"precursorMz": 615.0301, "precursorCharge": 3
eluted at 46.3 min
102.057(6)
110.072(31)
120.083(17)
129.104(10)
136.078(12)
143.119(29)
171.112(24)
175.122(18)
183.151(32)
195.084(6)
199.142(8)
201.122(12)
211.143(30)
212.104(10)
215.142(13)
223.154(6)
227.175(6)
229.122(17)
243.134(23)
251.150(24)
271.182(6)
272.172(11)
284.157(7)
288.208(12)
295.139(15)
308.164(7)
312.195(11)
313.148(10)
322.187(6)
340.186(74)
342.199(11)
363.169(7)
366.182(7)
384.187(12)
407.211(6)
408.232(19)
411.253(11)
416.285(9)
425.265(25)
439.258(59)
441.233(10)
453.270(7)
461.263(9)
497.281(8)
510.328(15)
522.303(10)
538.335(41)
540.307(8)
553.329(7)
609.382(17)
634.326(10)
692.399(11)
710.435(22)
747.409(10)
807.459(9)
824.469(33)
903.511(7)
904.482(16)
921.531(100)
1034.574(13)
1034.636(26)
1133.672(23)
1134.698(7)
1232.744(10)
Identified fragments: y1 = 175.12, y2 = 288.21, y3 = 425.27, y4 = 538.34, y5 = 609.38, y6 = 710.44, y7 = 824.47, y8 = 921.53, y8^2+ = 461.26, y11 = 1232.74, b2 = 171.11, b11 = 1133.67, y3-NH3 = 408.23, y7-NH3 = 807.46, y8-H2O = 903.51, y8-NH3 = 904.48, b7-H2O = 692.40, a2 = 143.12, int(PL-CO) = 183.15, int(VV) = 199.14, int(PL) = 211.14, int(PN) = 212.10, int(LH-CO) = 223.15, int(LE) = 243.13, int(LH) = 251.15, int(ALH) = 322.19, int(PLE) = 340.19, int(PNTA) = 384.19, int(PLEV) = 439.26, int(TPLE) = 441.23, immonium E = 102.06, immonium H = 110.07
Candidates:
1. GITPLEVVLPNTALHLR (99%)
PTMs: none
Calculated mass: 1842.0727 Da
Intensity explained: 69%
Measured neutral mass: 1842.068 Da

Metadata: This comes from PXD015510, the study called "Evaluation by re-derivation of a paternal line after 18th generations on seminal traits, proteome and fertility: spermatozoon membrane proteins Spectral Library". Sample organism: Oryctolagus cuniculus cuniculus. Enzymatic digestion was performed using trypsin. Acquisition was done on TripleTOF 5600.